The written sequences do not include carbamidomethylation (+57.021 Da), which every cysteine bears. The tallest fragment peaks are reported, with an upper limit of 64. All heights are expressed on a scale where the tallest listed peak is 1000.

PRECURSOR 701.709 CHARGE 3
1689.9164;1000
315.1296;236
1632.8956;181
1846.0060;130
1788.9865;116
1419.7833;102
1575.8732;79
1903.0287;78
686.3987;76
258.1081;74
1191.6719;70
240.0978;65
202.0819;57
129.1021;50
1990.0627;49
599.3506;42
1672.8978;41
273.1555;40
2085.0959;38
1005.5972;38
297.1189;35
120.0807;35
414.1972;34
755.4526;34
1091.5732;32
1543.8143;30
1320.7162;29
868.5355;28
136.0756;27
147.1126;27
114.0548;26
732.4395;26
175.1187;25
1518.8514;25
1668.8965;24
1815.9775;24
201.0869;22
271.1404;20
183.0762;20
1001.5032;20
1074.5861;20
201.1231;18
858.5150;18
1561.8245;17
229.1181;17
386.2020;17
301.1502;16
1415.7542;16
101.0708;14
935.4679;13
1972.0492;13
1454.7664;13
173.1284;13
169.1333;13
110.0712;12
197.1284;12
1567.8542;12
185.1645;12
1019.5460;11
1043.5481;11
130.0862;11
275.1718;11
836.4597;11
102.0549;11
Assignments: y1 +K = 147.1126; y2 +Q = 275.1718; y5 +PQV = 599.3506; y6 +R = 755.4526; y7 +L = 868.5355; y8 +H = 1005.5972; y9 +W = 1191.6719; y10 +E = 1320.7162; y11 +V = 1419.7833; y12 +V = 1518.8514; y13 +G = 1575.8732; y14 +G = 1632.8956; y15 +G = 1689.9164; y16 +V = 1788.9865; y17 +G = 1846.0060; y18 +G = 1903.0287; y19 +S = 1990.0627; b1 +(+42.01)-A = 114.0548; b2 +S = 201.0869; b3 +G = 258.1081; b4 +G = 315.1296; b5 +V = 414.1972; y1-18 = 129.1021; y1-17 = 130.0862; y15-17 = 1672.8978; y15-18(2+) = 836.4597; y19-18 = 1972.0492; b2-18 = 183.0762; b3-18 = 240.0978; b4-18 = 297.1189; a5 = 386.2020; int. VE-28 = 201.1231; int. SGG = 202.0819; int. VE = 229.1181; int. GGVG = 271.1404; int. SGGV = 301.1502; imm. Q = 101.0708; imm. E = 102.0549; imm. H = 110.0712
Potential peptides:
* (+42.01)-ASGGVGGGVVEWHLRPQVQK (confident)
Modified residues: acetylation on the N-terminus | Explained intensity: 83% | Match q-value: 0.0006 | Observed mass: 2102.105 Da

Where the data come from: organism=Nicotiana benthamiana. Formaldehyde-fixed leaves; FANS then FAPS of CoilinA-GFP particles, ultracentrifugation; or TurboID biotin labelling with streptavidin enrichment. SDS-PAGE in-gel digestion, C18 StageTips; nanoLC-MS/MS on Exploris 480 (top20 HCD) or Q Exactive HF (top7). Enzymatic digestion was performed using trypsin. Fragment peaks have been charge-reduced to 1+ wherever their charge could be determined.